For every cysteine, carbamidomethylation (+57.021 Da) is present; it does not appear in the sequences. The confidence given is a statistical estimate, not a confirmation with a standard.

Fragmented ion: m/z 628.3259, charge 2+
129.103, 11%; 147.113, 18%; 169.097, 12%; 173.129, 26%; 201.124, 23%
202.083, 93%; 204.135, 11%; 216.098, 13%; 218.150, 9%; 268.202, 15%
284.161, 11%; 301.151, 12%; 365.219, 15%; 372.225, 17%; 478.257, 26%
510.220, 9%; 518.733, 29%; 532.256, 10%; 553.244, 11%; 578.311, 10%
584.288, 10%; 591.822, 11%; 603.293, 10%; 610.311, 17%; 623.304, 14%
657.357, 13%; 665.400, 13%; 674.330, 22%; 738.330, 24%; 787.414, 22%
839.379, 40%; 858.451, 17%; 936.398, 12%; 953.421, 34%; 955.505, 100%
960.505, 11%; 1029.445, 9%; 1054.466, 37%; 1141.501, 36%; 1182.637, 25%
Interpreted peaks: y1-H2O (129.103), y1 (147.113), int PA (169.097), b2 (202.083), b3 (301.151), y3 (372.225), y9 2+ (478.257), y4 (532.256), int PALAAC (584.288), y5 (603.293), y6 (674.330), y7 (787.414), y8 (858.451), y9 (955.505)
Peptide: SNVPALAACPQK [firm]
Mods: only the fixed ones
Monoisotopic mass: 1254.6391 Da
Precursor error: -1.4 ppm
Bonds covered: 9 of 11
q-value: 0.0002
From protein: Small ribosomal subunit protein uS12 (rpsL, Q9KUZ9)
Organism: Vibrio cholerae
Order not fixed by the main ion series: S1-N2, P10-Q11
Likely interfering peptide: LSTNTDEEFAK [z=2] - b2 (201.124), y2 (218.150), y3 (365.219), y5 (623.304), y6 (738.330), y7 (839.379), y8 (953.421), y9 (1054.466), y10 (1141.501)

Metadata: The sample under study is from Vibrio cholerae O1 biovar El Tor str. N16961. Cells lysed by French Press, membranes pelleted by ultracentrifugation, SDS-PAGE gel cut into 10 bands, in-gel trypsin digestion, nanoLC-MS/MS on Orbitrap Fusion Lumos, data-dependent acquisition. Experimental condition: strain: N16961; material: membrane fraction; fraction: gel band 10. The sample was digested using trypsin. MS/MS acquired on Orbitrap Fusion Lumos.